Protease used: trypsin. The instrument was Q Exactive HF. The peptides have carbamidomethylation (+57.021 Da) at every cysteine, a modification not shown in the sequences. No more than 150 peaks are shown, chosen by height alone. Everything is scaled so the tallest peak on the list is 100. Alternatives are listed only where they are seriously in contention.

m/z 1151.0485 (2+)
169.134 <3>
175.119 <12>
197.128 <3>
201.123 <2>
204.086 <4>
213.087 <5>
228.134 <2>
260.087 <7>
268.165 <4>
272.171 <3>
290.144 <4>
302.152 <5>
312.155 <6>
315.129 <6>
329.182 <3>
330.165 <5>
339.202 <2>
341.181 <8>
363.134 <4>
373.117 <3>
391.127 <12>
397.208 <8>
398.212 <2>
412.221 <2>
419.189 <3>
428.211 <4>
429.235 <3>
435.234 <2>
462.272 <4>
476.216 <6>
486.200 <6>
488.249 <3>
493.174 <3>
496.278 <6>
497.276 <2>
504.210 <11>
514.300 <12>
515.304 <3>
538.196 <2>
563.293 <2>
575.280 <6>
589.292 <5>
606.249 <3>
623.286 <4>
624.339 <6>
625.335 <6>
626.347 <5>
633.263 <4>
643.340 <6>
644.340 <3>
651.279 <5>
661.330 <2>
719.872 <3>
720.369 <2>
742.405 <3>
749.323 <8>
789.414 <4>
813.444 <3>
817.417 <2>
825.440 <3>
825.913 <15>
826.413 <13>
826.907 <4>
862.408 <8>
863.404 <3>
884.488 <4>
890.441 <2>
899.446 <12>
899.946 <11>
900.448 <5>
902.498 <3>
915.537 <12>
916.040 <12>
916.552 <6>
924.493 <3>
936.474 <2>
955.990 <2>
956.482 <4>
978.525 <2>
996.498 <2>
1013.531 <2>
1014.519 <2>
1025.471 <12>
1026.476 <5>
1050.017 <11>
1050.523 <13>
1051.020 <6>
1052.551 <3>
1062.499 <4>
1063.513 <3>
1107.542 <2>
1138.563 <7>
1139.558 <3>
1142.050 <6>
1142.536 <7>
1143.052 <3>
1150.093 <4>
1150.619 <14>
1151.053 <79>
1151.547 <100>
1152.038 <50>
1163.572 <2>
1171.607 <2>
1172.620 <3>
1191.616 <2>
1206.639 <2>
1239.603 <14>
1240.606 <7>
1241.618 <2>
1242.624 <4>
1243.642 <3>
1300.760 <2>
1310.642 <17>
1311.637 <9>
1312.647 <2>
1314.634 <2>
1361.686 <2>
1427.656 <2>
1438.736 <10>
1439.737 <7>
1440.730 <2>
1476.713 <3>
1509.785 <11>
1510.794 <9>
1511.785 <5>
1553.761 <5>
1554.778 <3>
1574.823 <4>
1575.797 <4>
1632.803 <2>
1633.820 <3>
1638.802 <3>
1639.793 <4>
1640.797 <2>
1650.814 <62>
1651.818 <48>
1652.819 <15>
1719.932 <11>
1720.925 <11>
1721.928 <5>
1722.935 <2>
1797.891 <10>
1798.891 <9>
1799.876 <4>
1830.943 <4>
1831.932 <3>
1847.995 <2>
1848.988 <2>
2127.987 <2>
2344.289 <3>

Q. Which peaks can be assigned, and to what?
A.
y1	175.119
y2	290.144
y3	419.189
y5	589.292
y6	749.323
y7	862.408
y8	1025.471
y9	1138.563
y10	1239.603
y11	1310.642
y12	1438.736
y12 2+	719.872
y13	1553.761
y14	1650.814
y14 2+	825.913
y15	1797.891
y15 2+	899.446
y16 2+	955.990
y18 2+	1050.017
y19 2+	1107.542
b3	260.087
b4	391.127
b5	504.210
b6	651.279
b10	1062.499
y14-H2O	1632.803
y15-H2O 2+	890.441
b4-H2O	373.117
b5-H2O	486.200
b6-H2O	633.263
a4	363.134
a5	476.216
a6	623.286
precursor-H2O 2+	1142.050
precursor-NH3 2+	1142.536
precursor 2+	1151.053
PD internal	213.087
GML internal	302.152
PDK internal	341.181
PDKA internal	412.221
FPDK internal	488.249
PDKATL internal	626.347
y12 2+ 13C	720.369
y14 2+ 13C	826.413
y14 2+ 13C2	826.907
y7 13C	863.404
y15 2+ 13C	899.946
y15 2+ 13C2	900.448
y8 13C	1026.476
y18 2+ 13C	1050.523
y18 2+ 13C2	1051.020
y9 13C	1139.558
precursor 2+ 13C	1151.547
y10 13C	1240.606
y10 13C2	1241.618
y11 13C	1311.637
y11 13C2	1312.647
y12 13C	1439.737
y12 13C2	1440.730
y14-H2O 13C	1633.820
y14 13C	1651.818
y14 13C2	1652.819
y15 13C	1798.891

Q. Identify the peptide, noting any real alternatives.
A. SDGMLFPDKATLYICGIEDR (99%)
Probably co-isolated: SIQFNAPEFSNM[Oxidation]QLIQYPR (2+, m/z 1150.06): b2 201.123, y2 272.171, b3 329.182, y3 435.234, y4 563.293, b6 661.330, y13 1638.802